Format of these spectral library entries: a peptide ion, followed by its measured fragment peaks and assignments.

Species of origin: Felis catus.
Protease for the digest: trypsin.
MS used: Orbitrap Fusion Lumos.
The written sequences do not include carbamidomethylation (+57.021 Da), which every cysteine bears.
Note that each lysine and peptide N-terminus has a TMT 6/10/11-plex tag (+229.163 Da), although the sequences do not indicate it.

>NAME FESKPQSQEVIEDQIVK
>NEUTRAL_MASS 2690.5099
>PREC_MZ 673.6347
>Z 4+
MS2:
101.0708,5 = imm. Q
102.0550,6 = imm. E
103.2496,4
110.0711,16
115.7171,4
115.8193,4
120.0807,16 = imm. F
122.2940,4
123.7143,4
136.0755,6
141.8843,5
141.9786,5
143.5964,5
146.2415,5
158.0619,6
162.6874,6
178.2381,24
193.6901,6
201.1242,6
211.1439,7
215.9868,5
226.1189,7 = internal PQ
227.8854,6
230.1700,40 = whole tag
244.0925,9 = internal DQ
248.1798,7
251.9368,6
275.4013,7
339.1302,8
343.2548,9
376.2760,65 = y1
398.2316,11
410.4077,7
467.7845,8
475.3441,88 = y2
475.7897,26 = b4^2
489.3635,8
490.3154,7
507.2748,13
508.9804,7
559.3342,12
564.7682,10
572.3625,10
588.3486,33 = b6^2
588.4296,18 = y3
655.8731,11
664.8901,15
677.4267,8
695.8895,21 = b8^2
728.4863,13
746.4124,13
759.9055,12
760.4122,100 = b9^2
795.9479,22
809.4474,10
809.9457,57 = b10^2
866.4862,32 = b11^2
911.4446,8
931.0098,13 = b12^2
988.5232,41 = b13^2
1052.5481,17 = b14^2
1214.7007,8
1425.7380,7
1639.8895,7
//
Chance of being right: 99%

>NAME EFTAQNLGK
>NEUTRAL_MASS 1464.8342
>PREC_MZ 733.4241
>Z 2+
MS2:
110.0709,4
110.8946,3
124.8766,4
125.5502,4
133.8832,4
136.2601,4
146.7525,4
147.9933,4
148.7701,5
150.7555,4
173.1493,4
175.1192,5
180.9882,5
187.1693,4
204.6165,4
230.1699,45 = whole tag
230.9995,6
252.4962,5
264.6213,6
300.5552,6
331.2175,7 = a1
351.6315,5
359.2136,14 = b1
372.2840,5
376.2751,9 = y1
383.1882,5
433.2976,22 = y2
448.1982,5
473.3275,11
488.5318,6
489.3558,6
490.3609,8
506.2812,13 = b2
546.3829,9 = y3
607.3286,9 = b3
660.4238,13 = y4
678.3674,9 = b4
700.9341,9
701.4312,100
724.4163,16 = precursor-H2O^2
724.9124,19 = precursor-NH3^2
788.4838,9 = y5
806.4266,15 = b5
859.5183,8 = y6
883.4152,6
920.4634,14 = b6
1033.5471,12 = b7
1090.5779,6 = b8
1107.6335,18 = y8
1108.5889,7
1119.9381,6
1174.1155,7
1291.6833,9
1308.7153,30
1311.7184,27
//
Chance of being right: 99%

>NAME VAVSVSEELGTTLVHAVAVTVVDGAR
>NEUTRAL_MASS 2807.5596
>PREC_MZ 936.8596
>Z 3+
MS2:
102.0549,19 = imm. E
110.0710,72 = imm. H
120.0805,57
136.0756,24
158.0925,12 = y1-NH3
175.1186,17 = y1
192.1019,19
209.1029,36 = internal HA
220.0965,13
230.1700,57 = whole tag
237.1341,17 = internal VH
301.2433,14 = a1
303.1776,84 = y3
308.1719,28 = internal VHA
329.2390,23 = b1
346.1244,15 = internal SEE
367.1636,13
376.2751,37
377.7365,20
400.2779,20 = b2
442.2583,19
488.7218,12
499.3444,33 = b3
515.7848,36
568.3676,14 = b4-H2O
572.3270,30
586.3759,33 = b4
597.8331,26 = y12^2
600.8394,20
612.4315,19
635.0468,12
667.4342,16 = b5-H2O
683.8725,17
685.4451,65 = b5
692.0258,12
692.8815,36
711.4932,15
717.3895,22 = y7
718.4375,21
772.4775,33 = b6
876.4850,29 = b15^2
887.4941,67 = y9
890.7271,14
898.5007,20
901.5166,47 = b7
962.0428,19
984.4922,12
986.5631,85 = y10
1013.1669,16
1026.6034,14
1030.5619,98 = b8
1041.0680,21
1057.5997,100 = y11
1143.6422,31 = b9
1177.1306,16
1187.6299,17
1194.6578,99 = y12
1200.6671,32 = b10
1279.3397,14
1293.7229,35 = y13
1384.7367,14
1406.7969,14
1507.8647,16 = y15
1614.9205,17 = b14
//
Chance of being right: 99%

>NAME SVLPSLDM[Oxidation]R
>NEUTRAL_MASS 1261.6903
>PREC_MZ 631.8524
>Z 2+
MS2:
100.0860,1
109.0512,1
110.0712,3
142.0795,1
175.1186,5 = y1
178.2383,6
184.7266,1
188.1596,1
197.3076,2
230.1697,12 = whole tag
241.1298,3
258.1556,37 = y2-CH4SO
317.2021,5 = b1
322.1545,10 = y2
376.2749,4
388.2757,5 = a2
416.2704,12 = b2
436.9392,2
489.3620,2
494.4523,1
497.3257,2
499.3454,2
501.3597,3 = a3
520.1687,2
529.3543,19 = b3
554.6518,2
563.8433,2
571.5626,2
590.8464,2
599.4020,2
599.8528,100 = precursor-CH4SO^2
599.9002,4
624.3460,3
653.3279,2
670.3498,7 = y6-CH4SO
713.4386,7 = b5
798.5245,2
882.5070,2 = y8-CH4SO
941.5495,30 = b7
1010.5724,2
1040.5709,3
1041.5758,12
1043.2543,2
1044.5812,3
1085.6033,3
1104.6704,2
1119.8236,2
//
Chance of being right: 99%

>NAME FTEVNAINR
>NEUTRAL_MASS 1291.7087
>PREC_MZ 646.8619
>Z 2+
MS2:
109.8190,5
110.0708,11
112.0867,8 = imm. R-NH3
120.0803,10 = imm. F
136.0745,7
155.5418,8
161.7785,7
175.1181,33 = y1
175.1558,9
178.2377,43
186.1386,7
197.2514,8
208.0962,22
230.1689,90 = whole tag
234.1041,9
272.1344,18 = y2-NH3
337.8104,9
343.2529,11
376.2767,20
377.2368,15 = b1
478.2844,16 = b2
505.3158,26
539.9582,9
552.3480,9
607.3242,36 = b3
614.8840,100
637.8493,16 = precursor-H2O^2
638.3453,30 = precursor-NH3^2
686.3923,24 = y6
706.3943,29 = b4
756.3768,12
765.2773,10
815.4358,22 = y7
820.4327,40 = b5
863.4788,12 = a6
891.4686,56 = b6
907.4462,18
916.4785,50 = y8
1004.5552,15 = b7
1020.5558,11
1030.0669,13
1044.0792,12
1063.5457,22
1071.6439,11
1118.5631,19
1134.5800,49
1135.5791,96
1138.5873,38
1299.7910,11
//
Chance of being right: 99%

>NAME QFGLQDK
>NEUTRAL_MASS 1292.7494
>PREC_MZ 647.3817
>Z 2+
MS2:
101.0414,4
109.8569,6
110.0712,6
138.1837,7
169.7187,7
172.7802,8
173.1497,8
175.1182,9
175.1554,8
178.2365,40
178.7286,7
186.1520,9
188.1590,12
194.7506,7
204.8793,7
213.1714,7
230.1695,100 = whole tag
256.7610,8
270.8637,8
296.3029,8
330.2325,20 = a1
343.2533,9
345.1969,18
358.2276,31 = b1
376.2751,73 = y1
471.4683,9
477.2993,11 = a2
491.3046,10 = y2
504.2926,9
505.2950,23 = b2
562.3174,13 = b3
615.3027,100
615.3871,27
619.3616,17 = y3
638.8667,12 = precursor-NH3^2
640.6710,9
675.3983,11 = b4
696.4767,10
725.3087,14
789.4670,24 = y5
803.4562,14 = b5
918.4858,29 = b6
936.5278,38 = y6
949.5290,19
951.1954,8
1064.5660,24
1136.6096,71
1139.6168,58
//
Chance of being right: 99%